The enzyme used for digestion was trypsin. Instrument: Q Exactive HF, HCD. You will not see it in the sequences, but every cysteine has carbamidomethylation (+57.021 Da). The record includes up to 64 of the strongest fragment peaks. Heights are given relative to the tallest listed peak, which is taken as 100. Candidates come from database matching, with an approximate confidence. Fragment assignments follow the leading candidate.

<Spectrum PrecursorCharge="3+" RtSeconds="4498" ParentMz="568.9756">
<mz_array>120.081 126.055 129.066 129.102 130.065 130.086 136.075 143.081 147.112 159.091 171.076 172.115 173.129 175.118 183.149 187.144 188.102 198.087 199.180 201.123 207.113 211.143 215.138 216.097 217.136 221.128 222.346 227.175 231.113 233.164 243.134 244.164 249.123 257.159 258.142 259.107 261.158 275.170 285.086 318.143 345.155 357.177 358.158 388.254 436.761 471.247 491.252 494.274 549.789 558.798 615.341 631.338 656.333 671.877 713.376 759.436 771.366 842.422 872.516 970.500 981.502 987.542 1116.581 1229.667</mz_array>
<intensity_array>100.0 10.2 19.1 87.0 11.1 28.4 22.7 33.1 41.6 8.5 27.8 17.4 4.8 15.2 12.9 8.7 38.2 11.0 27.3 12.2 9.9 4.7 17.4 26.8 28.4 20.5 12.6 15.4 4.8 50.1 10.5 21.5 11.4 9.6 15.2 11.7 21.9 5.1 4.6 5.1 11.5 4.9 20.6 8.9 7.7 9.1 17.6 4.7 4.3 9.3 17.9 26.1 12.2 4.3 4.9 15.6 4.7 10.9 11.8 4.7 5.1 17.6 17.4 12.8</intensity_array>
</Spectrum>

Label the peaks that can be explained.
147.112 -> y1; 275.170 -> y2; 388.254 -> y3; 631.338 -> y5; 759.436 -> y6; 872.516 -> y7; 436.761 -> y7(2+); 987.542 -> y8; 494.274 -> y8(2+); 1116.581 -> y9; 558.798 -> y9(2+); 1229.667 -> y10; 615.341 -> y10(2+); 671.877 -> y11(2+); 216.097 -> b2; 129.102 -> y1-18; 130.086 -> y1-17; 257.159 -> y2-18; 258.142 -> y2-17; 549.789 -> y9-18(2+); 198.087 -> b2-18; 345.155 -> b3-18; 188.102 -> a2; 357.177 -> internal-NEL; 358.158 -> internal-IED; 120.081 -> Imm-F

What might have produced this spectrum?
{"NTFIIEDLKNELQK": "99%"}